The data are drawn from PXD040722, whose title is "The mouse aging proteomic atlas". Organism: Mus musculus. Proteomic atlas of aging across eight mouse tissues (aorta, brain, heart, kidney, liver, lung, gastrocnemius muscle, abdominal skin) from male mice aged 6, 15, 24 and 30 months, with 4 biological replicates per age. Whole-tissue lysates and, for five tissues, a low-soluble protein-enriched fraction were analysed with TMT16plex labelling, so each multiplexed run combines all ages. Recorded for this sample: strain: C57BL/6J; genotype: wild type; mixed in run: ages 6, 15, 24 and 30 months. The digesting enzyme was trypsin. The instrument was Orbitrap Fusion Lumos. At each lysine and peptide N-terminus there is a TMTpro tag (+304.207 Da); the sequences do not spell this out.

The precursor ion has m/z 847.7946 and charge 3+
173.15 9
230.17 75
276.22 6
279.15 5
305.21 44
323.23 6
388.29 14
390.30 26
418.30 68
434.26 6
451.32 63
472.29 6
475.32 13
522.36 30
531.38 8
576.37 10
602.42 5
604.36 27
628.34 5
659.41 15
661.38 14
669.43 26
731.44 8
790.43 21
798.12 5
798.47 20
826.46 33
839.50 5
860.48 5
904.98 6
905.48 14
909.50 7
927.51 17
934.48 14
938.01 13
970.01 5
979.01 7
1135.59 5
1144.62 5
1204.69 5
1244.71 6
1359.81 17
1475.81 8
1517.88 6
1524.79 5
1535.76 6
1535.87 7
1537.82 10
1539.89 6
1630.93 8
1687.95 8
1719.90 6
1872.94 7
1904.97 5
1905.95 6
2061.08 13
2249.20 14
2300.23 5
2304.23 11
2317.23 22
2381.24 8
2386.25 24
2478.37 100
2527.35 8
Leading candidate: LGEGEGSM(+15.99)TKEEFAK - 99%
Modified residues: oxidation on M8
Organism: Mus musculus
Precursor neutral mass: 2540.362 Da
Ion assignments:
173.15 9 n/a
230.17 75 n/a
276.22 6 n/a
279.15 5 n/a
305.21 44 intact tag
323.23 6 n/a
388.29 14 n/a
390.30 26 a1
418.30 68 b1
434.26 6 n/a
451.32 63 y1
472.29 6 n/a
475.32 13 b2
522.36 30 y2
531.38 8 n/a
576.37 10 a3
602.42 5 n/a
604.36 27 b3
628.34 5 n/a
659.41 15 n/a
661.38 14 b4
669.43 26 y3
731.44 8 n/a
790.43 21 b5
798.12 5 n/a
798.47 20 y4
826.46 33 parent-CH4SO+++
839.50 5 n/a
860.48 5 n/a
904.98 6 n/a
905.48 14 n/a
909.50 7 y5-H2O
927.51 17 y5
934.48 14 b7
938.01 13 n/a
970.01 5 n/a
979.01 7 n/a
1135.59 5 n/a
1144.62 5 n/a
1204.69 5 n/a
1244.71 6 n/a
1359.81 17 y6
1475.81 8 n/a
1517.88 6 n/a
1524.79 5 n/a
1535.76 6 n/a
1535.87 7 n/a
1537.82 10 n/a
1539.89 6 n/a
1630.93 8 y9-CH4SO
1687.95 8 y10-CH4SO
1719.90 6 n/a
1872.94 7 b12
1904.97 5 n/a
1905.95 6 n/a
2061.08 13 n/a
2249.20 14 n/a
2300.23 5 n/a
2304.23 11 n/a
2317.23 22 n/a
2381.24 8 n/a
2386.25 24 n/a
2478.37 100 n/a
2527.35 8 n/a